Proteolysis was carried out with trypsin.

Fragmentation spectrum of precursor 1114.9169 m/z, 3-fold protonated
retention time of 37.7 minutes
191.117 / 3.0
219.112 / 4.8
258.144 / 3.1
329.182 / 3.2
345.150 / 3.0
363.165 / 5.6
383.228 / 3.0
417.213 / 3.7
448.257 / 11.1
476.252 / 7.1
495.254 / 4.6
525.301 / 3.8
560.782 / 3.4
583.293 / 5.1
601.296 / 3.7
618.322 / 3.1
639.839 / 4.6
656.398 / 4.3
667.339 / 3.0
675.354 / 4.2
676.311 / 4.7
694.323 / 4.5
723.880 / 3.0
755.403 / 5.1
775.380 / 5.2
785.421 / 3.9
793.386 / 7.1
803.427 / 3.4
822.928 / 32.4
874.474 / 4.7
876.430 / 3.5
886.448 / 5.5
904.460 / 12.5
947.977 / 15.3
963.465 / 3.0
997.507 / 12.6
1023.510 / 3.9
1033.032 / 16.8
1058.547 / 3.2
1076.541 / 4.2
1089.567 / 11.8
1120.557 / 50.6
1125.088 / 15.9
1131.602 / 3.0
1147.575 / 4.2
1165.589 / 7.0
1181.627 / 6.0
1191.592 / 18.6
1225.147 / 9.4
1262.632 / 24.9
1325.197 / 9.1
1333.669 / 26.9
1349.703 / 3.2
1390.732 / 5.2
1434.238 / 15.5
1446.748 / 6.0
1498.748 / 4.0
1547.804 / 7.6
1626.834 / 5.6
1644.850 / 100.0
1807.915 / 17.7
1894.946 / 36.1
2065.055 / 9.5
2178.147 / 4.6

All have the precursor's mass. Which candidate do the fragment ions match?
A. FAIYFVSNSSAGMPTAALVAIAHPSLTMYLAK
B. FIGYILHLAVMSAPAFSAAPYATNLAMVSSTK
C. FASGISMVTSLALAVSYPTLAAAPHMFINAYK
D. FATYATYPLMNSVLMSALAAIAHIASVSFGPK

Which one? C, FASGISMVTSLALAVSYPTLAAAPHMFINAYK. Matched b and y ion counts: 2 for A, 0 for B, 37 for C and 2 for D.

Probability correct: 0.99
Ion assignments: y15 = 1644.850, y9 = 1120.557, y17 = 1894.946, y15^2 = 822.928, y12 = 1333.669, y11 = 1262.632, y10 = 1191.592, y16 = 1807.915, y19^2 = 1033.032, y21^2 = 1125.088, y27^2 = 1434.238, y17^2 = 947.977, y18^2 = 997.507, y16^2 = 904.460, y20^2 = 1089.567, a5 = 448.257, y19 = 2065.055, y23^2 = 1225.147, y25^2 = 1325.197, y14 = 1547.804, b8 = 793.386, b5 = 476.252, b12 = 1165.589, y13 = 1446.748, y22^2 = 1181.627, b4 = 363.165, y15-H2O = 1626.834, y7 = 886.448, y26^2 = 1390.732, b8-H2O = 775.380, y6 = 755.403, b2 = 219.112, b7-H2O = 676.311, y4 = 495.254, y20 = 2178.147, b7 = 694.323, b11-H2O = 1076.541, b12-H2O = 1147.575, y8 = 1023.510, int(PTLAAA) = 525.301, b9-H2O = 876.430, y9^2 = 560.782, int(ASGI) = 329.182, b14 = 1349.703, int(SGI) = 258.144, int(PTLA) = 383.228, b4-H2O = 345.150, y12^2 = 667.339, y13^2 = 723.880, b10-H2O = 963.465, a2 = 191.117